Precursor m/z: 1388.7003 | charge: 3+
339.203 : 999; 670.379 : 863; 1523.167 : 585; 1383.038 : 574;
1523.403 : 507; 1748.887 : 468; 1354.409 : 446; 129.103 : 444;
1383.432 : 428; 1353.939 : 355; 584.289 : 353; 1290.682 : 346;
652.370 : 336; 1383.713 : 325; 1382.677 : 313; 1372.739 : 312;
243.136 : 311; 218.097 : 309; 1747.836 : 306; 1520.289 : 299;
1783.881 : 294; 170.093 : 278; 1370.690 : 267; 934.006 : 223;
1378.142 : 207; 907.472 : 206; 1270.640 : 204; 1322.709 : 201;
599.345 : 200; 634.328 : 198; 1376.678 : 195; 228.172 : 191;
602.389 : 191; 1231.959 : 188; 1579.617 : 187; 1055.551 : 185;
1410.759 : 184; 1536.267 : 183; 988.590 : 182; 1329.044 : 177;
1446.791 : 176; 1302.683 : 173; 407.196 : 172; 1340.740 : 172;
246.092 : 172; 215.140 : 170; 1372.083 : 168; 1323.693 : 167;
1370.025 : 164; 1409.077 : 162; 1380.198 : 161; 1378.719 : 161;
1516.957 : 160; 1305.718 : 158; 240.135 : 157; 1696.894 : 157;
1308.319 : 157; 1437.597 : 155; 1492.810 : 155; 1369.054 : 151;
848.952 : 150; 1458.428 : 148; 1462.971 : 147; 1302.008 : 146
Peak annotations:
  407.20 y3 +MEK
  634.33 y5 +NL
  988.59 y8 +KLL
  1446.79 y12
  1696.89 y14 +SY
  848.95 y14++
  934.01 y16++ +GI
  1747.84 y31++
  243.14 b2 +EI
  599.35 b5 +IDK
  670.38 b6 +A
  129.10 y1-H2O
  652.37 b6-H2O
  215.14 a2
  1382.68 precursor-H2O+++
  1383.04 precursor-NH3+++
Assignment: EIIDKAPSAGLWEGQTDEDELGISYETLDKLLNLMEK
Probability: 0.90
Chemical formula: C183H291N43O65S
Calculated mass: 4163.0508 Da
Mass error: +6.8 ppm
Matched intensity: 28%
Cleavages seen: 9 of 36
Protein match: NH(3)-dependent NAD(+) synthetase (nadE, Q6LXK1)
Position in protein: 184-220
Protein's organism: Methanococcus maripaludis
Measured neutral mass: 4163.079 Da
Residues whose order the peaks leave open: E1-I2, I3-K5, P7-L21, G22-I23, S24-Y25, E26-D29, K30-L32, N33-L34, M35-K37

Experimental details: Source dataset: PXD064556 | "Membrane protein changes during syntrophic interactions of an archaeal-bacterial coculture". The study covers Nitratidesulfovibrio vulgaris str. Hildenborough and Methanococcus maripaludis S2. Experimental condition: treatment: monoculture; material: whole cells; medium: CCMA medium, anaerobic, 37 °C; time: stationary phase. Proteins were cut into peptides with trypsin. These are HCD spectra acquired on Orbitrap Exploris 480.